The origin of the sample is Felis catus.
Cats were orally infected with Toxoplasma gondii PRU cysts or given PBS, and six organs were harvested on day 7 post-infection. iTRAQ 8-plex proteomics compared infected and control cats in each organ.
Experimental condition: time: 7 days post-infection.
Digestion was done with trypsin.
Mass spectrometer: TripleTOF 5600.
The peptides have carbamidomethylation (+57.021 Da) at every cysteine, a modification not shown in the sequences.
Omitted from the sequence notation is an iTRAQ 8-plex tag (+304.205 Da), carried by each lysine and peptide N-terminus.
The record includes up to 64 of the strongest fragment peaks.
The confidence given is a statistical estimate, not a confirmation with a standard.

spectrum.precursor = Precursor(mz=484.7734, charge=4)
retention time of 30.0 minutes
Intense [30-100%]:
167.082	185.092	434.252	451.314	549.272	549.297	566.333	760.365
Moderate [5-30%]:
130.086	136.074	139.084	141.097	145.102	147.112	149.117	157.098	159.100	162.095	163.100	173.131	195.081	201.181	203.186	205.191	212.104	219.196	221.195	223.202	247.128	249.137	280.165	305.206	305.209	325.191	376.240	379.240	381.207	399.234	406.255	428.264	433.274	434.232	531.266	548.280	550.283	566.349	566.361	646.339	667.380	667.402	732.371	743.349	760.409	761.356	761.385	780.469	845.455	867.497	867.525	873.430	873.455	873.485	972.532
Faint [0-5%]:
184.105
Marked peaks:
- 451.314: y1 +K
- 566.349: y2 +D
- 667.402: y3 +T
- 780.469: y4 +I
- 867.497: y5 +S
- 434.252: b1 +E
- 549.272: b2 +D
- 646.339: b3 +P
- 760.365: b4 +N
- 873.455: b5 +L
- 972.532: b6 +V
- 325.191: y3-H2O++
- 531.266: b2-H2O
- 743.349: b4-NH3
- 406.255: a1
- 845.455: a5
- 185.092: PS internal
- 305.209: cleaved tag
Candidate: EDPNLVPSITDK, 0.99
PTMs: only the fixed ones
Calculated monoisotopic mass: 1935.0774 Da
Explained intensity: 46%
Cleavages seen: 11 of 11
Taxon: Felis catus
Residues whose order the peaks leave open: none